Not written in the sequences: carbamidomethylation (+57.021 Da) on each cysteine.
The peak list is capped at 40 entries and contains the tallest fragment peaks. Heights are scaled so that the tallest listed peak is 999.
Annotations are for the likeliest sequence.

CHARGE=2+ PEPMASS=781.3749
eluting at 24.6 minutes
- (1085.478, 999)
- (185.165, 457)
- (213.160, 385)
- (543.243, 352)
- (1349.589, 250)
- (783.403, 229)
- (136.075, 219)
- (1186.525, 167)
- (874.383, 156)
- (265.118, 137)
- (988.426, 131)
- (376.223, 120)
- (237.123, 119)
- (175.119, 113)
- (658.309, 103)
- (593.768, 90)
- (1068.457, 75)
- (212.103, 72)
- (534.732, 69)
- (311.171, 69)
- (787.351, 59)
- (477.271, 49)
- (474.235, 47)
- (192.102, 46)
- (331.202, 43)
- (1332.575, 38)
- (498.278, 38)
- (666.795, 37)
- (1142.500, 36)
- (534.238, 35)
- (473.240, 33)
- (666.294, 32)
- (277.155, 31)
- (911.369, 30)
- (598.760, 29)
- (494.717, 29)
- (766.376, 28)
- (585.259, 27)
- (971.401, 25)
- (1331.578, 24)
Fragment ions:
- Y immonium, 136.075
- y1, 175.119
- a2, 185.165
- internal-PN, 212.103
- b2, 213.160
- internal-YT-CO, 237.123
- internal-YT, 265.118
- internal-IY, 277.155
- b3, 376.223
- b4, 477.271
- y8++, 494.717
- y4, 498.278
- y9-H2O++, 534.238
- y9-NH3++, 534.732
- y9++, 543.243
- y10-NH3++, 585.259
- y10++, 593.768
- y5, 658.309
- y11-H2O++, 666.294
- y11-H2O++ isotope, 666.795
- y6, 787.351
- y7, 874.383
- y8-NH3, 971.401
- y8, 988.426
- y9-NH3, 1068.457
- y9, 1085.478
- y10, 1186.525
- y11-H2O, 1331.578
- y11-NH3, 1332.575
- y11, 1349.589
Call: VIYTPNSECSVHR, 99%
Modified residues: only the fixed ones
Elemental formula: C66H104N20O22S
Theoretical neutral mass: 1560.7355 Da
Explained intensity: 88%
Cleavages seen: 9 of 12
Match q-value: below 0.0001
Observed mass: 1560.735 Da

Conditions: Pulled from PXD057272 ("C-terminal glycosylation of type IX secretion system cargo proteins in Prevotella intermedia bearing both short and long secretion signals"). The sample is from Prevotella intermedia ATCC 25611 = DSM 20706. Protease: trypsin. These spectra were measured on Orbitrap Fusion Lumos.